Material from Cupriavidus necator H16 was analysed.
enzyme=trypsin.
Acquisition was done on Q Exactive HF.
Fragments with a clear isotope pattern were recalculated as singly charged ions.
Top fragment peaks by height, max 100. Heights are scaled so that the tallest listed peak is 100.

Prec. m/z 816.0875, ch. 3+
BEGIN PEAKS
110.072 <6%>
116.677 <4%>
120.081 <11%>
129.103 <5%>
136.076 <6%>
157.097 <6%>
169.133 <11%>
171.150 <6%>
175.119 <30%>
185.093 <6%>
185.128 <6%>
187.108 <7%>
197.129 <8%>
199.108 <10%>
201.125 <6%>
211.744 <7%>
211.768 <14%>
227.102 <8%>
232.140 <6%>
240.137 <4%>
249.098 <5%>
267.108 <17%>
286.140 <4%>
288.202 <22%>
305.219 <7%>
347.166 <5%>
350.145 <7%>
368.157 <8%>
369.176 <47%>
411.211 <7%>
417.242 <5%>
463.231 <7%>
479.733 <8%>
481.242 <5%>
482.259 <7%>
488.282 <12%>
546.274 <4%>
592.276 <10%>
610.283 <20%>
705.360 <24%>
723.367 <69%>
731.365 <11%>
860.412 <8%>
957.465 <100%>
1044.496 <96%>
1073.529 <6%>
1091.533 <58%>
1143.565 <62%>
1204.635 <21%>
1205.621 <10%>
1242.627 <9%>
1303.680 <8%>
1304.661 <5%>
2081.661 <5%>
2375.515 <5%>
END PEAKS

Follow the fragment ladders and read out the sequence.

Precursor m/z = 816.0875, charge = 3+, neutral mass = 2445.241 Da.

y ladder, read from the C-terminal end, beginning with water plus a proton (19.018):
y1 175.119: +156.101 = R
y2 288.202: +113.083 = L/I
y3 417.242: +129.040 = E
y4 488.282: +71.040 = A
y6 731.365: +243.083 = a gap that could be D + Q, or E + N, or G + W
y7 860.412: +129.047 = E
y8 957.465: +97.053 = P
y9 1044.496: +87.031 = S
y10 1143.565: +99.069 = V
y11 1242.627: +99.062 = V
Beyond the last y ion, up to the whole peptide (MH+): 1203.62 = a gap of unknown composition

The b-ion series, read from the N-terminus, with a start of 1.007 (one proton):
b2 267.108: +266.101 = a gap that could be E + H
b3 368.157: +101.049 = T
b4 481.242: +113.085 = L/I
b5 610.283: +129.041 = E
b6 723.367: +113.084 = L/I
b(n) 1091.533: +368.166 = a gap of unknown composition
b(n) 1204.635: +113.102 = L/I

What the steps support is {266.101}TLEL{368.166}LVVSPE{243.083}AELR; they leave the rest open. L = Leu or Ile.

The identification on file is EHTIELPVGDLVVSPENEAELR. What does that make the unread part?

266.101 = EH (calculated 266.102)
368.166 = PVGD (calculated 368.170)
243.083 = NE (calculated 243.086)
Peptide mass: 2445.239 Da (calculated).

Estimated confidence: 99%
Explained peaks:
  110.072 imm. H
  129.103 int(VG-28)
  157.097 int(VG)
  169.133 int(PV-28)
  175.119 y1
  185.093 int(SP)
  187.108 int(VS)
  197.129 int(PV)
  199.108 int(PE-28)
  227.102 int(PE)
  249.098 b2-18
  267.108 b2
  286.140 int(GDL)
  288.202 y2
  350.145 b3-18
  368.157 b3
  369.176 int(PVGD)
  417.242 y3
  463.231 b4-18
  481.242 b4
  482.259 int(PVGDL)
  488.282 y4
  546.274 b10^2
  592.276 b5-18
  610.283 b5
  705.360 b6-18
  723.367 b6
  731.365 y6
  860.412 y7
  957.465 y8
  1044.496 y9
  1073.529 b10-18
  1091.533 b10
  1143.565 y10
  1204.635 b11
  1242.627 y11
  1303.680 b12